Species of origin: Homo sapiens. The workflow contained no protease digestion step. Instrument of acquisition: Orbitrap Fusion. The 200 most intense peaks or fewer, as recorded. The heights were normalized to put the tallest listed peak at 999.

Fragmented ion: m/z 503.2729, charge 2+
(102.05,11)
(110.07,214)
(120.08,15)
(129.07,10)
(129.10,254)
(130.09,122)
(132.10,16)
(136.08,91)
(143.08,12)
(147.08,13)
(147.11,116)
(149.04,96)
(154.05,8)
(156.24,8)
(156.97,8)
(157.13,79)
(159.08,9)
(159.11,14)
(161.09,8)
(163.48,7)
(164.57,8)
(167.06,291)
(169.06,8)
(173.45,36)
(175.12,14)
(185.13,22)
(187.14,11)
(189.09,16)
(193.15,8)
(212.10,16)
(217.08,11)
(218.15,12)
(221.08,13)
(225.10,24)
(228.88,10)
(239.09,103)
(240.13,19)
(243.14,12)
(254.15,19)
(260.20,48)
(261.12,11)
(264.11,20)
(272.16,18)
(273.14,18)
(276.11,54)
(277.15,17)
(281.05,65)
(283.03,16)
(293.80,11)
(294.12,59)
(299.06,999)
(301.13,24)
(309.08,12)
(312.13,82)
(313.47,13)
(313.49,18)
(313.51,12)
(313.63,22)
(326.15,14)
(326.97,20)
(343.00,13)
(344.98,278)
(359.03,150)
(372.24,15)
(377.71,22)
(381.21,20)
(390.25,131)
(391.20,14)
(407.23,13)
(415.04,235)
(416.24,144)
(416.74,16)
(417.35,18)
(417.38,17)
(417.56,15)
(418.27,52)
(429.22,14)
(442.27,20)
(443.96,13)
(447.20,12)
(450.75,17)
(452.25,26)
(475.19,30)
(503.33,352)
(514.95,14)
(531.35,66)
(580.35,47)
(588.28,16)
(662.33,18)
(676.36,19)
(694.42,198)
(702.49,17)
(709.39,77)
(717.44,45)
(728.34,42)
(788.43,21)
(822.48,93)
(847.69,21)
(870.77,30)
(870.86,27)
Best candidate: SSHYLGTLK (99%)
Modifications: none
Elemental formula: C45H72N12O14
Calculated mass: 1004.5291 Da
Error: +2.1 ppm
Matched intensity: 29%
Backbone bonds with an ion: 6 of 8
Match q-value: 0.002
Neutral mass: 1004.531 Da
Stretches of unproven order: G6-T7
Ions assigned: {"110.07": "immonium H", "129.10": "y1-H2O", "130.09": "y1-NH3", "136.08": "immonium Y", "147.08": "a2", "147.11": "y1", "254.15": "internal LGT-H2O", "260.20": "y2", "272.16": "internal LGT", "294.12": "b3-H2O", "312.13": "b3", "407.23": "y7-H2O++", "416.24": "y7++", "416.74": "y7++ isotope", "418.27": "y4", "447.20": "a4", "450.75": "y8-H2O++", "475.19": "b4", "531.35": "y5", "588.28": "b5", "694.42": "y6", "728.34": "b7-H2O"}